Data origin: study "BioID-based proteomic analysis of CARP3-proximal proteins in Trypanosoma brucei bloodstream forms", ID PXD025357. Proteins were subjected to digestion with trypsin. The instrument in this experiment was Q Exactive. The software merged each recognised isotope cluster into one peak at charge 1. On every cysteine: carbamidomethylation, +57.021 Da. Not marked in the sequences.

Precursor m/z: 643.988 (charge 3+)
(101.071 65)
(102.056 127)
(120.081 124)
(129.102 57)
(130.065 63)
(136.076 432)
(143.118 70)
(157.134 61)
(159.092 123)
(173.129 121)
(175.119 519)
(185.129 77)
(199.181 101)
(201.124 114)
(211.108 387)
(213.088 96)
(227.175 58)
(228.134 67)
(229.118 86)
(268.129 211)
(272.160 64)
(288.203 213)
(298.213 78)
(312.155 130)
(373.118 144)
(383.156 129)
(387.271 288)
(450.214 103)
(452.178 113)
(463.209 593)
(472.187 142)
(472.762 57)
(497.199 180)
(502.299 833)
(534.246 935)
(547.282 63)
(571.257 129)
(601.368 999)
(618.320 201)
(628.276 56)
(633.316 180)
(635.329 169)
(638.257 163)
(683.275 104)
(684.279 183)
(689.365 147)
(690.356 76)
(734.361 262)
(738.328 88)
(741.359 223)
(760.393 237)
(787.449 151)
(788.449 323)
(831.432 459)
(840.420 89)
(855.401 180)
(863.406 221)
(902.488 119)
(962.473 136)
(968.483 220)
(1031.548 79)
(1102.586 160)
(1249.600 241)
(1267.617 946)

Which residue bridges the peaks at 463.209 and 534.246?
Observed difference: 71.037. Matching residue: alanine (A). Residue mass: 71.037.

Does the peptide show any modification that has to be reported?
No, nothing to report.

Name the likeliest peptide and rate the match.
AGVPCDVVGIVETVAGACR (confident)

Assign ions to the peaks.
y5 (534.246); y4 (463.209); y1 (175.119); y7 (734.361); y8 (863.406); b10 (968.483); b9 (855.401); y6 (633.316); int PCD (373.118); int VPCD (472.187); y9 (962.473); int PCDVV (571.257); imm E (102.056); b3 (228.134); a2 (101.071); int TVA (272.160); int PCDVVG (628.276)

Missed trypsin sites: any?
No.

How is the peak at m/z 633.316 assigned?
The peak at m/z 633.316 comes from y6, that is, the last 6 residues (VAGACR), charge 1+.

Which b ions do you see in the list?
b3, b9 and b10.